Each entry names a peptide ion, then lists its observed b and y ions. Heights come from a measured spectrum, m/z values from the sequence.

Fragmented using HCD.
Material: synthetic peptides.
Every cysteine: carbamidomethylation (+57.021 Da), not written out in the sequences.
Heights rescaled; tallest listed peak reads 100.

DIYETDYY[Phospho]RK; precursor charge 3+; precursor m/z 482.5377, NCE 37
147.113 39 y1
229.118 22 b2
303.214 9 y2
355.157 55 y4²⁺
412.671 25 y5²⁺
463.194 45 y6²⁺
527.716 8 y7²⁺
546.244 51 y3
609.247 12 y8²⁺
709.307 99 y4
824.334 72 y5
925.382 100 y6
1054.424 15 y7

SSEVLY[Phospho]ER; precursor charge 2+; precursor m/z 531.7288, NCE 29
175.071 17 b2
175.119 7 y1
304.114 27 b3
304.162 7 y2
330.641 15 y4²⁺
380.175 5 y5²⁺
403.182 8 b4
547.191 45 y3
660.275 100 y4
759.344 62 y5
888.386 21 y6

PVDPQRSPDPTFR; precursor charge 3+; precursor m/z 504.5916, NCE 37
175.119 10 y1
197.128 8 b2
312.155 10 b3
322.187 2 y2
520.288 100 y4
552.283 1 y9²⁺
600.810 64 y10²⁺
658.323 7 y11²⁺
707.857 6 y12²⁺
732.367 3 y6
819.400 4 y7

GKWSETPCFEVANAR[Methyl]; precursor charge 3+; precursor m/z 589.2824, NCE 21
186.124 11 b2
189.135 3 y1
260.172 4 y2
272.664 12 y5²⁺
337.185 4 y6²⁺
372.203 1 b3
374.215 25 y3
393.693 4 b7²⁺
410.719 16 y7²⁺
445.252 96 y4
459.235 4 b4
473.708 16 b8²⁺
490.735 2 y8²⁺
539.261 100 y9²⁺
544.320 78 y5
547.242 18 b9²⁺
588.278 20 b5
589.785 48 y10²⁺
611.763 46 b10²⁺
654.306 4 y11²⁺
661.298 27 b11²⁺
673.363 52 y6
689.325 47 b6
696.816 8 b12²⁺
786.378 3 b7
790.862 9 y13²⁺
820.431 33 y7
946.409 22 b8
980.462 4 y8
1077.515 2 y9
1093.477 12 b9
1222.520 16 b10

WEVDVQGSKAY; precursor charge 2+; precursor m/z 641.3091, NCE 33
182.081 26 y1
253.118 11 y2
316.129 100 b2
381.213 21 y3
415.198 8 b3
468.245 12 y4
525.267 42 y5
530.225 16 b4
629.293 5 b5
653.325 22 y6
752.394 28 y7
867.421 44 y8
966.489 65 y9
1095.532 25 y10